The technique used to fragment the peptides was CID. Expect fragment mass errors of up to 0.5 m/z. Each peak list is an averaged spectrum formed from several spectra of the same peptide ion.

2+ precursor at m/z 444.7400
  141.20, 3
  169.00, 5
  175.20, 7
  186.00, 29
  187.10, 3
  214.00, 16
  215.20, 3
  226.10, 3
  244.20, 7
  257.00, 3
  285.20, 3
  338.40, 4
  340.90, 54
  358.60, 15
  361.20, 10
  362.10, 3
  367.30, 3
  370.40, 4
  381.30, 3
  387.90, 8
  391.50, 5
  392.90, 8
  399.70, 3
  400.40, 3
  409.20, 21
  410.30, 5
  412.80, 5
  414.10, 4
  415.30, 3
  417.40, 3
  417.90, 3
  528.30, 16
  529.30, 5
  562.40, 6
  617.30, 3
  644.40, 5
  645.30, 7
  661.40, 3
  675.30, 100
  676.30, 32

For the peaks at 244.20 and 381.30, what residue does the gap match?
Subtraction gives 137.10, which matches the residue mass of histidine (H) (137.06).

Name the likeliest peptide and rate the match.
NVFFHPK
Chance of being right: 0.98

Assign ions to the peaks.
186.00 is a2; 214.00 is b2; 244.20 is y2; 361.20 is b3; 362.10 is b3 13C; 381.30 is y3; 528.30 is y4; 529.30 is y4 13C; 617.30 is a5; 645.30 is b5; 675.30 is y5; 676.30 is y5 13C

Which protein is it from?
T-complex protein 1 subunit gamma (cct3, O74341), residues 398 to 404.

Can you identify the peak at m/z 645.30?
The ion b5 accounts for m/z 645.30: the first 5 residues (NVFFH), charge 1+.